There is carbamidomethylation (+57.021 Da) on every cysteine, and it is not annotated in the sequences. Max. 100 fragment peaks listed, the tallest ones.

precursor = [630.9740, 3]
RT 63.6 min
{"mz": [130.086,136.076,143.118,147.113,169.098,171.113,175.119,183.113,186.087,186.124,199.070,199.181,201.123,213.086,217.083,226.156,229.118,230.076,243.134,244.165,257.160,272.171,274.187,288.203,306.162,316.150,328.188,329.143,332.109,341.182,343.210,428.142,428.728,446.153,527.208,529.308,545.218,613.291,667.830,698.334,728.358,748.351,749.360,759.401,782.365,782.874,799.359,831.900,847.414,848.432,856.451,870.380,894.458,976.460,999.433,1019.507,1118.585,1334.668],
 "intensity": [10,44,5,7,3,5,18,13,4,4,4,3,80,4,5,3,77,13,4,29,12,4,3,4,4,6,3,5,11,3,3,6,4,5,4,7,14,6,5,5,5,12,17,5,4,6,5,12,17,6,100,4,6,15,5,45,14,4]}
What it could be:
1. VEVNDSEVYPTEREPK: 99%
PTMs: none | Formula: C81H127N21O31 | Error: -0.3 ppm | Share of listed intensity explained: 69% | Protein match: Rho guanine nucleotide exchange factor 11 (Arhgef11, Q68FM7) | Location: 1142-1157 | Species: Mus musculus | Residues whose order the peaks leave open: V1-E2, N4-D5, S6-E7, T11-E12, R13-E14
Fragment matches: y1-NH3 at 130.086, imm Y at 136.076, y1 at 147.113, internal SE-H2O at 199.070, a2 at 201.123, internal SE at 217.083, y2-H2O at 226.156, b2 at 229.118, internal ND at 230.076, y2 at 244.165, internal SEV at 316.150, b3 at 328.188, internal VND at 329.143, internal DSE at 332.109, y7 2+ at 428.728, internal NDSE at 446.153, y4 at 529.308, internal PTERE at 613.291, y11 2+ at 667.830, y6 at 759.401, y13 2+ at 782.365, y14 2+ at 831.900, y7 at 856.451, y8 at 1019.507, y9 at 1118.585, y11 at 1334.668

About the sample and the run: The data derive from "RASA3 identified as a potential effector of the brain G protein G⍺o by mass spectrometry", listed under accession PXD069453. The sample derives from Mus musculus. Experimental condition: material: whole brain lysate immunoprecipitate; treatment: anti-Gαo IP, GTPγS; dose: 100 µM nucleotide; extract: gel plug in-gel tryptic digest. For digestion, trypsin was used. Instrument used: Q Exactive Plus.